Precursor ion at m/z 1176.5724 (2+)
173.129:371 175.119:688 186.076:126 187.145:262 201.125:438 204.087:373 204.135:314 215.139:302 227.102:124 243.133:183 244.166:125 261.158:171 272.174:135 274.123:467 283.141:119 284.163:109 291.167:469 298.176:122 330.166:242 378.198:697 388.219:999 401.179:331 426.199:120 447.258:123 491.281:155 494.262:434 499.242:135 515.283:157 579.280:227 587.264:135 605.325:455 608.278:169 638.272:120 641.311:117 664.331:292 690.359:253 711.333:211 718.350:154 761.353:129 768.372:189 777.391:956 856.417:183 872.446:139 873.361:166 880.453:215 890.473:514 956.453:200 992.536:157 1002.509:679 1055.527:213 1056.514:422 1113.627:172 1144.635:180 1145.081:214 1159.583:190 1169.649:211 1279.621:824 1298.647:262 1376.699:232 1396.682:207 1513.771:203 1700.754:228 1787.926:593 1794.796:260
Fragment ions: 173.13 a2 | 201.13 b2 | 204.14 y2 | 291.17 y3 | 330.17 b3 | 378.20 y4 | 491.28 y5 | 605.33 y6 | 1055.53 b9 | 1279.62 b11-H2O | 1396.68 b12
Suggested sequence: SLELAEQHFQNVTSYNLSSGK
Match probability: 0.90
Elemental formula: C102H158N28O36; Calculated monoisotopic mass: 2351.1394 Da; Precursor error: -3.9 ppm; Intensity explained: 24%; Backbone bonds with an ion: 9 of 20; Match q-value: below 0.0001; Taxon: Schistosoma mansoni; Order not fixed by the main ion series: S1-L2, L4-F9, Q10-V12, T13-Y15, G20-K21

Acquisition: Organism(s): Schistosoma mansoni. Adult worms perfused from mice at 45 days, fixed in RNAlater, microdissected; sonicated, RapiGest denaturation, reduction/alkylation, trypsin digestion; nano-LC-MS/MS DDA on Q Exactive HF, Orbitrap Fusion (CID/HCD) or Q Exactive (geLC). Sample details: material: male posterior third (back end); time: adult, 45 days after mouse infection; sex: male. The digestion used trypsin.